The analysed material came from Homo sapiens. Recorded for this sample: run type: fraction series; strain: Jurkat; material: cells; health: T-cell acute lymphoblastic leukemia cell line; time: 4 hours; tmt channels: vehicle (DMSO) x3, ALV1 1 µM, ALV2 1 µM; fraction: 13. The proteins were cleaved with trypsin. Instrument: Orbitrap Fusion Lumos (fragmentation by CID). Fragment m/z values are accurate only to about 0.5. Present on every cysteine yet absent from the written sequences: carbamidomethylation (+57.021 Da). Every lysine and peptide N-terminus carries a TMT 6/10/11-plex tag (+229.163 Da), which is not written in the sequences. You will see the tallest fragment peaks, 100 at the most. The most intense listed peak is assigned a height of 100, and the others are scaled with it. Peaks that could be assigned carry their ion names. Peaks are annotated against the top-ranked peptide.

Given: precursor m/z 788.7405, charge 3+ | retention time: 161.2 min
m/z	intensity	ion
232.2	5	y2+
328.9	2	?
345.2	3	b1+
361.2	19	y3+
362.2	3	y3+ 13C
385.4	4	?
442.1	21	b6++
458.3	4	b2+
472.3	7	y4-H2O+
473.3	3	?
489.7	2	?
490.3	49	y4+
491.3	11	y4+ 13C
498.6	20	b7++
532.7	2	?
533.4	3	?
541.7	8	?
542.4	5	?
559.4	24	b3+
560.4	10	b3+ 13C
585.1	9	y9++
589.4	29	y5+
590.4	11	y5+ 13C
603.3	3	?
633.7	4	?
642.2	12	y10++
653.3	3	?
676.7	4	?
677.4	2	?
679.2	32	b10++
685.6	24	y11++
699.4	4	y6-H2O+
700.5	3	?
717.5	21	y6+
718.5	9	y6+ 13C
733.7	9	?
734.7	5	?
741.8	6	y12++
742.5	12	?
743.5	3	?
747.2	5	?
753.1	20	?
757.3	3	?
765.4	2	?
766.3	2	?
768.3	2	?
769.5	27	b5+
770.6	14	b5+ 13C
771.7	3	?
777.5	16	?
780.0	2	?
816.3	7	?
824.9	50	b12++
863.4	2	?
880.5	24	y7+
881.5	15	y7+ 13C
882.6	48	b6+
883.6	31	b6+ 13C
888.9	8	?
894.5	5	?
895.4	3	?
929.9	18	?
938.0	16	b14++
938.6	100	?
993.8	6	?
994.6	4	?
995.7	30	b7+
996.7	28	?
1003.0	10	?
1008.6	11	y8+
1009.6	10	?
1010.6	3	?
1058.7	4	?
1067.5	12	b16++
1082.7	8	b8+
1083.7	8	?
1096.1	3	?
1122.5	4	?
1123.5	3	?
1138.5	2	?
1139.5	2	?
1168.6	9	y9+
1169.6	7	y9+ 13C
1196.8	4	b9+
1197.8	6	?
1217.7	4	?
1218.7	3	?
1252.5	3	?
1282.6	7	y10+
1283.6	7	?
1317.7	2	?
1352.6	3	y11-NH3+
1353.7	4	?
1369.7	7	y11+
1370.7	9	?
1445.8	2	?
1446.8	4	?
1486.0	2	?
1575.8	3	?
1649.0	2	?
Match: DLTPLILSNCQYQVEEGR (prob. 99%)
Mods: only the fixed ones | Calculated monoisotopic mass: 2363.1994 Da | Matched intensity: 61% | Bond coverage: 15 of 17 | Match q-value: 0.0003 | Source protein: E3 ubiquitin-protein ligase RNF213 (RNF213, Q63HN8) | Protein positions: 4928-4945 | Protein's organism: Homo sapiens | Precursor neutral mass: 2363.200 Da